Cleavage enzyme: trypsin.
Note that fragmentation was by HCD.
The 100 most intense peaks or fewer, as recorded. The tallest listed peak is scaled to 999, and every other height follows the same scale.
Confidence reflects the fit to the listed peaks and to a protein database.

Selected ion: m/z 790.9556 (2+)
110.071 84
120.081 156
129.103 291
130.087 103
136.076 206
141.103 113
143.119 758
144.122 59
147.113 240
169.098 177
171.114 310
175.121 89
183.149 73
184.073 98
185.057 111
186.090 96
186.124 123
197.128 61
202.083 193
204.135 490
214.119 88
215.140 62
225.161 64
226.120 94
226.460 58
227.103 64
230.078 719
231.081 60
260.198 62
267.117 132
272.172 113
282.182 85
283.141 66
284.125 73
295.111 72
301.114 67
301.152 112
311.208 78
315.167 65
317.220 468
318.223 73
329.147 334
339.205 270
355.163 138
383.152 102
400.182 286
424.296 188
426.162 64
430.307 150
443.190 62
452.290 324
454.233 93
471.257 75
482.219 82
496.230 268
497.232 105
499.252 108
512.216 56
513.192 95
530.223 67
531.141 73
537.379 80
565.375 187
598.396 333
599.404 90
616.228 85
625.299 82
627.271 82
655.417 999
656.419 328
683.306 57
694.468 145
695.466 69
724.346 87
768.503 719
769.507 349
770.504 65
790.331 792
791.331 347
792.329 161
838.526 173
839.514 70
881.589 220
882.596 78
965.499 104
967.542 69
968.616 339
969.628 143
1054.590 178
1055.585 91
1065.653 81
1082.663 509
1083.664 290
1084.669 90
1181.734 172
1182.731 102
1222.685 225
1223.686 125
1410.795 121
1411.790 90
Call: AVN[Deamidated]NVNSIIGPALIGK
Est. probability: 75%
Not ruled out: AVNN[Deamidated]VNSIIGPALIGK [25%]
The fragments leave the site open.
Measured neutral mass: 1579.897 Da
Assigned peaks (best match): y7 (655.42) | a2 (143.12) | int(N[Deamidated]N) (230.08) | y8 (768.50) | y11 (1082.66) | y2 (204.14) | y3 (317.22) | y8 13C (769.51) | y10 (968.62) | int(VN[Deamidated]N) (329.15) | y6 (598.40) | y7 13C (656.42) | int(PALIG) (452.29) | b2 (171.11) | y1-H2O (129.10) | y11 13C (1083.66) | b4 (400.18) | int(IGPA) (339.21) | y1 (147.11) | y9 (881.59) | int(NS) (202.08) | int(PA) (169.10) | y12 (1181.73) | y4 (430.31) | y2-H2O (186.12) | y14 (1410.80) | int(PA-CO) (141.10) | int(VNS) (301.15) | b5 (499.25) | b10-H2O (965.50) | y1-NH3 (130.09) | b4-NH3 (383.15) | y12 13C (1182.73) | int(NS-H2O) (184.07) | int(GPA) (226.12) | y6 13C (599.40) | y14 13C (1411.79) | y11 13C2 (1084.67) | int(NV) (214.12) | int(PAL) (282.18) | y9 13C (882.60) | a5 (471.26) | y3 13C (318.22) | int(VNS-H2O) (283.14) | y8 13C2 (770.50) | int(NSI) (315.17) | int(N[Deamidated]NVN) (443.19) | int(N[Deamidated]N) 13C (231.08) | a2 13C (144.12) | b7-NH3 (683.31)